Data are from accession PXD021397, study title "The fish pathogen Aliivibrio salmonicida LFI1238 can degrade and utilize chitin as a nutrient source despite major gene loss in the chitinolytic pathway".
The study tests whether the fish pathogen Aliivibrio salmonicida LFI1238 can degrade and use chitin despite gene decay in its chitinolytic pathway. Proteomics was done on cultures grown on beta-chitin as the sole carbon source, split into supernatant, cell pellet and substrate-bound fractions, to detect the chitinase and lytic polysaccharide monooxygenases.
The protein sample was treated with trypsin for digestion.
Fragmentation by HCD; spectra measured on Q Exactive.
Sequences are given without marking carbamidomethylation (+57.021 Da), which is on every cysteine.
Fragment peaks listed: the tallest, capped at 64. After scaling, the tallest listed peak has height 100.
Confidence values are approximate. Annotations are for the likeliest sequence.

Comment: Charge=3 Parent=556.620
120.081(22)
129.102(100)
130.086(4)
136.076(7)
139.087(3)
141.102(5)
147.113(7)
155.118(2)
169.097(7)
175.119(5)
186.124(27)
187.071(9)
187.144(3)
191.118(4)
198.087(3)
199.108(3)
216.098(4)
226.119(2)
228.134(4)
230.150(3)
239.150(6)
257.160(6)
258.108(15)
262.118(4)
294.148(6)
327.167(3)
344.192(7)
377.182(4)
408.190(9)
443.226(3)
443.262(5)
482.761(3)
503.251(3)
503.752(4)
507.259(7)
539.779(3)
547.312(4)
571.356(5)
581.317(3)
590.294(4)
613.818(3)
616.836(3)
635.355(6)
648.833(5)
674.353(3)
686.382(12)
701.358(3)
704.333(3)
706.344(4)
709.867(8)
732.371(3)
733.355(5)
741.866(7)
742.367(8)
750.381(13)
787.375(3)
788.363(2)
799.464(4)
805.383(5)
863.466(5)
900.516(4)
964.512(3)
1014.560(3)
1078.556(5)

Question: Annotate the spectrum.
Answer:
m/z 147.113: y1 +K
m/z 294.148: y2 +M(ox)
m/z 408.190: y3 +N
m/z 507.259: y4 +V
m/z 635.355: y5 +K
m/z 750.381: y6 +D
m/z 863.466: y7 +I
m/z 964.512: y8 +T
m/z 482.761: y8++
m/z 1078.556: y9 +N
m/z 539.779: y9++
m/z 648.833: y11++ +AF
m/z 706.344: y12++ +D
m/z 741.866: y13++ +A
m/z 186.124: b2 +GK
m/z 257.160: b3 +A
m/z 443.226: b5 +DA
m/z 590.294: b6 +F
m/z 704.333: b7 +N
m/z 805.383: b8 +T
m/z 129.102: y1-H2O
m/z 130.086: y1-NH3
m/z 230.150: y2-CH4SO
m/z 344.192: y3-CH4SO
m/z 443.262: y4-CH4SO
m/z 571.356: y5-CH4SO
m/z 686.382: y6-CH4SO
m/z 732.371: y6-H2O
m/z 733.355: y6-NH3
m/z 799.464: y7-CH4SO
m/z 900.516: y8-CH4SO
m/z 1014.560: y9-CH4SO
m/z 616.836: y11-CH4SO++
m/z 674.353: y12-CH4SO++
m/z 709.867: y13-CH4SO++
m/z 169.097: b2-NH3
m/z 239.150: b3-H2O
m/z 120.081: b3-H2O++
m/z 787.375: b8-H2O
m/z 788.363: b8-NH3
m/z 187.071: int AD
m/z 198.087: int NT-H2O
m/z 216.098: int NT
m/z 258.108: int ADA
m/z 262.118: int FN
m/z 742.367: y13++ isotope

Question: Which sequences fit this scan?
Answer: GKADAFNTIDKVNM(ox)K
How sure: 0.99

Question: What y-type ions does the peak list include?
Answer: y1, y2, y3, y4, y5, y6, y7, y8, y9, y11, y12 and y13.